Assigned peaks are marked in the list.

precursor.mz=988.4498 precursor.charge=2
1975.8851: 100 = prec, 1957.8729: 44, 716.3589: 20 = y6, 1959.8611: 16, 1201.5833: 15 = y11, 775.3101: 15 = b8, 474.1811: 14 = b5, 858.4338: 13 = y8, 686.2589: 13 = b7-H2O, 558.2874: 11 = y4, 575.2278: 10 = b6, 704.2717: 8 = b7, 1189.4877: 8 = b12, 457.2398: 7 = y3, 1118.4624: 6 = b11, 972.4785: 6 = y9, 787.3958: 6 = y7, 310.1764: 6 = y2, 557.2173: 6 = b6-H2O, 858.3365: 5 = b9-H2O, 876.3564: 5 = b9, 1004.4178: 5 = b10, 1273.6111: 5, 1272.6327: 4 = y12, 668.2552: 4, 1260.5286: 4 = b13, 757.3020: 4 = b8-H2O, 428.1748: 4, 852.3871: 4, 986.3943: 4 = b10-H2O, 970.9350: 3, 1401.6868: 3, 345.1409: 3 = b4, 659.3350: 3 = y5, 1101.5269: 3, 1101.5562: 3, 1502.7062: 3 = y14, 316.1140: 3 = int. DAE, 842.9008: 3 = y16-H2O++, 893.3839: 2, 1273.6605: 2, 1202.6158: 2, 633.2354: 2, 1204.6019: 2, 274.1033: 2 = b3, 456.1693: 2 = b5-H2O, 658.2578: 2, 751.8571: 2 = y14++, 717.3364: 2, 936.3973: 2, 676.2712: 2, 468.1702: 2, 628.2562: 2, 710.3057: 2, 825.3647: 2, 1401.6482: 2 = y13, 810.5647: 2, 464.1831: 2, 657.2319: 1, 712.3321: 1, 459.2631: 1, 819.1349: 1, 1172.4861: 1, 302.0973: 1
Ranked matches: {"ASDAETEATQNAAGTTFYK": "firm, 99%"}
Calculated monoisotopic mass: 1974.8807 Da | Mass error: +2.2 ppm | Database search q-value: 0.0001 | Organism: Caulobacter vibrioides | Neutral mass: 1974.885 Da

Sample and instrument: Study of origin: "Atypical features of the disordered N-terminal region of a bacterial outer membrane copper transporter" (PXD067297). The sample was sourced from Caulobacter vibrioides NA1000. Proteins were subjected to digestion with trypsin. The spectra were recorded on timsTOF Pro.